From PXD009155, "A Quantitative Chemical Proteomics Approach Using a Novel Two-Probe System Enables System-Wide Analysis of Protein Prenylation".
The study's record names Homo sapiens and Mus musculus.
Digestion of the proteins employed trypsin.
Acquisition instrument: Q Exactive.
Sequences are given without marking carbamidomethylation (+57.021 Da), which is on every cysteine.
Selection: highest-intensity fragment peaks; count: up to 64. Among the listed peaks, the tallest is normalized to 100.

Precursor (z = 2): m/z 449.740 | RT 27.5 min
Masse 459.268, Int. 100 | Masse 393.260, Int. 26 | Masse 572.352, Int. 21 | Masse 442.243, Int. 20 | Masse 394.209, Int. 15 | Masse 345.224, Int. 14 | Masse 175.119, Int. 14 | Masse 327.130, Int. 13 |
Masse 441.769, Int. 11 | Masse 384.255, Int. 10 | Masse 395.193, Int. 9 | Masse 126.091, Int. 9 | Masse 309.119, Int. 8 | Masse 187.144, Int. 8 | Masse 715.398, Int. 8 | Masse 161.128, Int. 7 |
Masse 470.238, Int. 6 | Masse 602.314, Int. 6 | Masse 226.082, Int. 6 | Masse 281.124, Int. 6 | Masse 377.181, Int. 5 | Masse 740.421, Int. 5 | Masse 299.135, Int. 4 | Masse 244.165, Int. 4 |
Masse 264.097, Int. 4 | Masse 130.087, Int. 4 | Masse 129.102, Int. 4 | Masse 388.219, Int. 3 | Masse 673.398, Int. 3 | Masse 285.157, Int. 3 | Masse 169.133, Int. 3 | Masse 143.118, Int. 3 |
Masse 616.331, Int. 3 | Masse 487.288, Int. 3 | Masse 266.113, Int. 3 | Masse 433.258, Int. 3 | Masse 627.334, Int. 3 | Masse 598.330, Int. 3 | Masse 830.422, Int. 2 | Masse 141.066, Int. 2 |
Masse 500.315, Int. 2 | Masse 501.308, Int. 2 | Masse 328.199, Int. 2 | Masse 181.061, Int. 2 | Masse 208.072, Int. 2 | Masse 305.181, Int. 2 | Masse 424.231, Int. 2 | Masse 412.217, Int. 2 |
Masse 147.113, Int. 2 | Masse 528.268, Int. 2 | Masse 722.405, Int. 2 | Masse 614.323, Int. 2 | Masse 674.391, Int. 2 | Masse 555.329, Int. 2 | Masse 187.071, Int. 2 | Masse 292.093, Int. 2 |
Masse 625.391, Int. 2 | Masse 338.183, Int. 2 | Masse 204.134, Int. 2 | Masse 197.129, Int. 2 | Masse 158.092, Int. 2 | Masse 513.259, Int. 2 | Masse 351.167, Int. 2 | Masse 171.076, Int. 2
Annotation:
175.119 y1 +R
459.268 y4 +GLN
572.352 y5 +L
327.130 b3 +DPN
158.092 y1-NH3
442.243 y4-NH3
555.329 y5-NH3
309.119 b3-H2O
299.135 a3
285.157 int. NLG
Sequences that fit:
1) DPNLGLNR, 75%
2) something else, 25%
Measured neutral mass: 897.465 Da